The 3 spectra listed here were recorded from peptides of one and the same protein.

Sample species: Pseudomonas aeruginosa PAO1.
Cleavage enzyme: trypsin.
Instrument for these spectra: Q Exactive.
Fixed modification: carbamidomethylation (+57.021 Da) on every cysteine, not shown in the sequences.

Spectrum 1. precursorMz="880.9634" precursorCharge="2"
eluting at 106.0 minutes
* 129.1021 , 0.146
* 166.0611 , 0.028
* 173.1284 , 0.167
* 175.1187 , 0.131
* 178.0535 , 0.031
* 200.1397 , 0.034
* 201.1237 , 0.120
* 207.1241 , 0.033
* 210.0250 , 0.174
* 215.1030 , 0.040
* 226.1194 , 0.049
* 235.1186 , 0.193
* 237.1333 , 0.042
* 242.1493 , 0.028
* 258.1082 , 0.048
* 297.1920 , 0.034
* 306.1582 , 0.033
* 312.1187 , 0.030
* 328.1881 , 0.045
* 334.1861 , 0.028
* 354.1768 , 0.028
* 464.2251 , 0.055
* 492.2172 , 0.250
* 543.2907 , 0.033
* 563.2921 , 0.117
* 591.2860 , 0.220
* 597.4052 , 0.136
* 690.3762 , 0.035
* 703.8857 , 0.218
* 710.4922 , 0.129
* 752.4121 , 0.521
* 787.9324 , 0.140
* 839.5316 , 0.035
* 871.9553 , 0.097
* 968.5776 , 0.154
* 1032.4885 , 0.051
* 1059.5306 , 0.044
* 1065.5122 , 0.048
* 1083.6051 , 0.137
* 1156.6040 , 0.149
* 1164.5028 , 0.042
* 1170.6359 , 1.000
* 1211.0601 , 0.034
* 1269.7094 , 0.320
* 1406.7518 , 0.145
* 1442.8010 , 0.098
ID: ADAPHVSDEELPVLLR
ID confidence: very high
Marked peaks:
y1 175.1187
internal PH-CO 207.1241
internal PH 235.1186
internal HV 237.1333
b3 258.1082
internal APH 306.1582
internal PHV 334.1861
a5 464.2251
b5 492.2172
a6 563.2921
b6 591.2860
y5 597.4052
y12++ 703.8857
y6 710.4922
y13++ 752.4121
y14++ 787.9324
y7 839.5316
precursor-H2O++ 871.9553
y8 968.5776
y9 1083.6051
b11 1164.5028
y10 1170.6359
y11 1269.7094
y12 1406.7518

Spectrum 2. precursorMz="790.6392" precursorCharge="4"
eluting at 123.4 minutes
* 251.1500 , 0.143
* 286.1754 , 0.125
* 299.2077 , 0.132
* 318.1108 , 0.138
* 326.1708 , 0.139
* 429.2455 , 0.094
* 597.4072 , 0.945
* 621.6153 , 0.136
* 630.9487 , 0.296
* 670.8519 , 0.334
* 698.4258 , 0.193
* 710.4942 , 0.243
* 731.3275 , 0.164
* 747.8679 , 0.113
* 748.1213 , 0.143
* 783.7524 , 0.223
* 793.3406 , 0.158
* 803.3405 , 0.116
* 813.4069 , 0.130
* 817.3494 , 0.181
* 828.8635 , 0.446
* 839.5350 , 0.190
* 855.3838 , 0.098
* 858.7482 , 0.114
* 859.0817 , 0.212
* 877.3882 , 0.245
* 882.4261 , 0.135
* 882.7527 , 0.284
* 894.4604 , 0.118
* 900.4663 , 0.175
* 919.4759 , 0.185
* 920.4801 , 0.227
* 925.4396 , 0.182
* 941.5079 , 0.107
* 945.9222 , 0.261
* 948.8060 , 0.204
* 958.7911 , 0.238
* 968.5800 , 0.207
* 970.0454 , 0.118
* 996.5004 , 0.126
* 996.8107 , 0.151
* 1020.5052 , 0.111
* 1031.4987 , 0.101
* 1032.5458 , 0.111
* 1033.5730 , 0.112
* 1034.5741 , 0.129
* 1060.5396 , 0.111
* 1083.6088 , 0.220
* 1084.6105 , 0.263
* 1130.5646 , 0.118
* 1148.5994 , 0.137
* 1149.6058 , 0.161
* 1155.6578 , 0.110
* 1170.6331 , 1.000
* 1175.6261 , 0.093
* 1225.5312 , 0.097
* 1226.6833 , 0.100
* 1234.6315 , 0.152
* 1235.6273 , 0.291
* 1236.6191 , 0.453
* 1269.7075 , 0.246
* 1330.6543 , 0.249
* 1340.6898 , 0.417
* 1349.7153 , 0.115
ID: TALTQAHCEACRADAPHVSDEELPVLLR
ID confidence: very high
Marked peaks:
b3 286.1754
y5++ 299.2077
y5 597.4072
b17+++ 630.9487
y6 710.4942
b20+++ 731.3275
b14++ 793.3406
b22+++ 817.3494
b15++ 828.8635
y7 839.5350
y22+++ 858.7482
y22+++ isotope 859.0817
b16++ 877.3882
y23+++ 882.4261
y23+++ isotope 882.7527
b17++ 945.9222
y25+++ 958.7911
y8 968.5800
y26+++ 996.5004
y9 1083.6088
y9 isotope 1084.6105
y20-NH3++ 1130.5646
y10 1170.6331
b22++ 1225.5312
y11 1269.7075

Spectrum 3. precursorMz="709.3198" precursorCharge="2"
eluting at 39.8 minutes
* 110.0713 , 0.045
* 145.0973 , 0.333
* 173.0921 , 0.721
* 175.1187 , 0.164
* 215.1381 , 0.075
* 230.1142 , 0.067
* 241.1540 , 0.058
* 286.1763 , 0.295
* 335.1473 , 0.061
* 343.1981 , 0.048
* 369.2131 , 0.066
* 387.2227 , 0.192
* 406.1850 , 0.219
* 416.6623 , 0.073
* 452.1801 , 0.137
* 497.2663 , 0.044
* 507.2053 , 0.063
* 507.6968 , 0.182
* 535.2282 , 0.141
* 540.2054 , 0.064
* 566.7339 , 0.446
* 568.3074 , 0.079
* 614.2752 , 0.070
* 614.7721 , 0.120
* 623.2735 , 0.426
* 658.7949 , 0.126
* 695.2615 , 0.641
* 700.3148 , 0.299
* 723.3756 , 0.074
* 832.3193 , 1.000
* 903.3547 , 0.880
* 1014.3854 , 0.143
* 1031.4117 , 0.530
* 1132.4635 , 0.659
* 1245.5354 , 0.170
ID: TALTQAHCEACR
ID confidence: very high
Marked peaks:
immonium H 110.0713
a2 145.0973
b2 173.0921
y1 175.1187
internal LT 215.1381
internal TQ 230.1142
b3 286.1763
y2 335.1473
internal LTQ 343.1981
b4-H2O 369.2131
b4 387.2227
y3 406.1850
y6++ 416.6623
y7++ 452.1801
b5-H2O 497.2663
y8-H2O++ 507.2053
y8-NH3++ 507.6968
y4 535.2282
y9++ 566.7339
b6-H2O 568.3074
y10-H2O++ 614.2752
y10++ 623.2735
y11++ 658.7949
y5 695.2615
precursor-H2O++ 700.3148
b7 723.3756
y6 832.3193
y7 903.3547
y8-NH3 1014.3854
y8 1031.4117
y9 1132.4635
y10 1245.5354

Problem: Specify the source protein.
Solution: Pterin-4-alpha-carbinolamine dehydratase (phhB, P43335).

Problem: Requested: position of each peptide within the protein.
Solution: TALTQAHCEACR (2-13), TALTQAHCEACRADAPHVSDEELPVLLR (2-29), ADAPHVSDEELPVLLR (14-29).

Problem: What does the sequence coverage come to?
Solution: 24% of the protein: 28 of 118 residues.